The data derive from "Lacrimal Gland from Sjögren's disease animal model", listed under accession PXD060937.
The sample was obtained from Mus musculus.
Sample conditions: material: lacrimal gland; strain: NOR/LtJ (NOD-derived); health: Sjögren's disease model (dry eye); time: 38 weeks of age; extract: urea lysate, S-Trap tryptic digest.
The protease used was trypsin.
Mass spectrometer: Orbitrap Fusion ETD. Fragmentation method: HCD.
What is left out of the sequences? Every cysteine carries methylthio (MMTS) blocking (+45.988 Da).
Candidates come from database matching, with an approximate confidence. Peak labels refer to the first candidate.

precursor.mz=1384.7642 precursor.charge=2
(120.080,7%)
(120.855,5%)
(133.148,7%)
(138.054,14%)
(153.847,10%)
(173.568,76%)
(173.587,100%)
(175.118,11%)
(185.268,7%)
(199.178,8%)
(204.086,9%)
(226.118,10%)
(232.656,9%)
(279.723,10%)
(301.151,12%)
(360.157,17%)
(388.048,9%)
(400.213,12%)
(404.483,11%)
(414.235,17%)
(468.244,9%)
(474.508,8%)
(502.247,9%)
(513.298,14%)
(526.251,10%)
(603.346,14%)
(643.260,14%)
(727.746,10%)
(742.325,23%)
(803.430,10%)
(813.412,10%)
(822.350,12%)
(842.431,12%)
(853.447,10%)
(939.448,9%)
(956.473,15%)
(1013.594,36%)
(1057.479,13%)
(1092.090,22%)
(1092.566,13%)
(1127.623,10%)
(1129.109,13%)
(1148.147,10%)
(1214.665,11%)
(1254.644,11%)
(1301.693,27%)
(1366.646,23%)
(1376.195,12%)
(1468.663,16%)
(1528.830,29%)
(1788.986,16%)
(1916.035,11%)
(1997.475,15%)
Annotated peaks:
175.118: y1
603.346: y5
1013.594: y9
1214.665: y11
1301.693: y12
1528.830: y14
1788.986: y16
414.235: b4
513.298: b5
1127.623: b10
400.213: y3-NH3
301.151: int VSN
468.244: int PQLE
120.080: imm F
Candidates, best first:
* IVSNVPQLEFLNLSSNPLSLSVLER: 90%
PTMs: none
Formula: C124H206N32O39
Monoisotopic mass: 2767.5120 Da
Precursor mass error: +0.7 ppm
Cleavages seen: 10 of 24
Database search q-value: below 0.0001
Protein match: Tubulin-specific chaperone cofactor E-like protein (Tbcel, Q8C5W3)
Order not shown by the fragments: I1-N4, P6-E9, N12-L13, S15-N16, P17-L20, S21-E24